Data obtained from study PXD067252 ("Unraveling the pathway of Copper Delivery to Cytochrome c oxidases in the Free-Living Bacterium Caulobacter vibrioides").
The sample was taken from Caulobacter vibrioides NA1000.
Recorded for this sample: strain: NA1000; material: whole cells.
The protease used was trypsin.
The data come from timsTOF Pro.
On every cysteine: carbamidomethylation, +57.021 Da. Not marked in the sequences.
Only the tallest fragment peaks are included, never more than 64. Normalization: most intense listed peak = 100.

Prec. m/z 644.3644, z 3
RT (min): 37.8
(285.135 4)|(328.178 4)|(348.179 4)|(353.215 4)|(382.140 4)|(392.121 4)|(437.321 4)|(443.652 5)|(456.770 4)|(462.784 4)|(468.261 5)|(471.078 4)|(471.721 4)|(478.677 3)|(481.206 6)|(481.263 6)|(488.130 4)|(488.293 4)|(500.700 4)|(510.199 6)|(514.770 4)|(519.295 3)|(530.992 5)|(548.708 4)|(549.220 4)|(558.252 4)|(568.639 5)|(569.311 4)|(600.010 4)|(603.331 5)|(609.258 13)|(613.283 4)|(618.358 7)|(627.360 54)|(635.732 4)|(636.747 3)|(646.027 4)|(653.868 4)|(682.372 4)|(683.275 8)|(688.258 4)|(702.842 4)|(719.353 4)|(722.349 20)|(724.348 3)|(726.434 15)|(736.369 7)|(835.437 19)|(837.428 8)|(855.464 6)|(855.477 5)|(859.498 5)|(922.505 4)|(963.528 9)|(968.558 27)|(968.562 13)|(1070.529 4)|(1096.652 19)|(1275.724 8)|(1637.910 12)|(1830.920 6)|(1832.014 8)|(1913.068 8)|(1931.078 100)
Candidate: VDEHQLIKIEVPVHFK
Confidence in the match: very strong, 99%
Competing matches: -
Mods: none | Formula: C90H143N23O24 | Backbone bonds with an ion: 10 of 15 | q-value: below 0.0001 | Taxon: Caulobacter vibrioides | Precursor neutral mass: 1930.071 Da
Marked peaks: 481.206 b4+, 510.199 int. DEHQ, 603.331 b10++, 609.258 b5+, 627.360 y5+, 722.349 b6+, 726.434 y6+, 835.437 b7+, 855.477 y7+, 963.528 b8+, 968.558 y8+, 1096.652 y9+, 1637.910 b14+, 1832.014 y15+, 1931.078 p+